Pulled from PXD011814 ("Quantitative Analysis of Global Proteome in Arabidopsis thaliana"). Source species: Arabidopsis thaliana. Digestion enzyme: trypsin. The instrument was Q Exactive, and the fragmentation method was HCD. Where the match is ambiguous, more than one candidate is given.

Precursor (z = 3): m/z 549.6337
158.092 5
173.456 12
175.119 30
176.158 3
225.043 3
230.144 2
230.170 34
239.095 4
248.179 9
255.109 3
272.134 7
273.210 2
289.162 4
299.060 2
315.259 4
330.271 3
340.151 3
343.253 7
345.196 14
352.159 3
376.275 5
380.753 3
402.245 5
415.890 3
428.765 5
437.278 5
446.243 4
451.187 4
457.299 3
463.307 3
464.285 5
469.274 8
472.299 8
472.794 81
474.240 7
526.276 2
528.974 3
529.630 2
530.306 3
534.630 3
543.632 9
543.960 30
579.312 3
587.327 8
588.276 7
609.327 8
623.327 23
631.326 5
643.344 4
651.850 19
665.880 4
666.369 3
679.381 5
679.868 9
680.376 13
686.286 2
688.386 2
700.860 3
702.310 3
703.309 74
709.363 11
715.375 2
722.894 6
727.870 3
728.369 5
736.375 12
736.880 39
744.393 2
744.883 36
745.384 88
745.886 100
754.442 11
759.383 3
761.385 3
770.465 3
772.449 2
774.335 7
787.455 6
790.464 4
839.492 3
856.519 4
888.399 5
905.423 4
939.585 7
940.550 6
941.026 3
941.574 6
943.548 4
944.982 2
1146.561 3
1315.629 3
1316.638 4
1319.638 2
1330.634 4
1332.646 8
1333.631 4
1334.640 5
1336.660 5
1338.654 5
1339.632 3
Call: [TMT6plex]-DENDANK[TMT6plex]LNR
Confidence in the match: 99%
Also possible: none
Error: +0.2 ppm | Bond coverage: 9 of 9 | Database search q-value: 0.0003 | Precursor neutral mass: 1645.879 Da | Residues the ladder does not order: none
Peak assignments: 175.119 (y1), 289.162 (y2), 402.245 (y3), 437.278 (y5^2), 472.794 (y6^2), 530.306 (y7^2), 587.327 (y8^2), 651.850 (y9^2), 345.196 (b1), 474.240 (b2), 588.276 (b3), 703.309 (b4), 774.335 (b5), 888.399 (b6), 623.327 (b7^2), 679.868 (b8^2), 736.880 (b9^2), 158.092 (y1-NH3), 272.134 (y2-NH3), 856.519 (y5-NH3), 428.765 (y5-NH3^2), 464.285 (y6-NH3^2), 643.344 (y9-NH3^2), 686.286 (b4-NH3), 728.369 (b9-NH3^2), 446.243 (a2), 543.632 (precursor-H2O^3), 543.960 (precursor-NH3^3), 230.170 (cleaved tag), 680.376 (b8^2 isotope)